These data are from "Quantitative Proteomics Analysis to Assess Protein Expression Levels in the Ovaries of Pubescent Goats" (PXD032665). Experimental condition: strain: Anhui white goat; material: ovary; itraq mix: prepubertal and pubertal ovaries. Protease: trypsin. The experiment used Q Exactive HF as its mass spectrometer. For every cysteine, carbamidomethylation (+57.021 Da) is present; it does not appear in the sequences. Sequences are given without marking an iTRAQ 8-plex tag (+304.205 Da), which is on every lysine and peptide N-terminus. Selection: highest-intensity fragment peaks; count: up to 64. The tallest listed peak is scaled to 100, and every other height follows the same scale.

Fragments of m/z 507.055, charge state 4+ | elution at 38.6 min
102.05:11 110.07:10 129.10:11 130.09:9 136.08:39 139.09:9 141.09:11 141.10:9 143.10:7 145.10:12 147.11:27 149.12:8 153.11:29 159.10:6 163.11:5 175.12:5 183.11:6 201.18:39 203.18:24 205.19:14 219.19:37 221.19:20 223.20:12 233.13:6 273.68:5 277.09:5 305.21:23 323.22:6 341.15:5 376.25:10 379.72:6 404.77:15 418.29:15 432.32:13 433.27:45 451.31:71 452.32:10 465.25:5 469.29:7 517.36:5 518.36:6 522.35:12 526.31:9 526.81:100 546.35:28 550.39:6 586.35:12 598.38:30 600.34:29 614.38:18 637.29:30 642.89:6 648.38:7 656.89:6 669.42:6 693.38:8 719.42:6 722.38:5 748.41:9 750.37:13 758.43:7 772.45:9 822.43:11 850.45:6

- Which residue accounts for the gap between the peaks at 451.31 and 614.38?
  Gap of 163.07 observed, consistent with residue mass 163.06 for tyrosine (Y).

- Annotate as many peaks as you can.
  102.05 (Imm-E); 136.08 (Imm-Y); 305.21 (intact tag); 376.25 (b1); 404.77 (b2^2+); 451.31 (y1); 469.29 (b3^2+); 526.81 (b4^2+); 600.34 (b5^2+); 614.38 (y2); 648.38 (b6-NH3^2+); 656.89 (b6^2+)

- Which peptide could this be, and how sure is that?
  AKEDFLVYK 0.99

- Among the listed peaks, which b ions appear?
  b1, b2, b3, b4, b5 and b6.

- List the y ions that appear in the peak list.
  y1 and y2.

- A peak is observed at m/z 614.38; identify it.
  Ion: y2. m/z: 614.38. Corresponds to the last 2 residues (YK), charge 1+.

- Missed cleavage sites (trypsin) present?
  Count: 1. Location: after K2.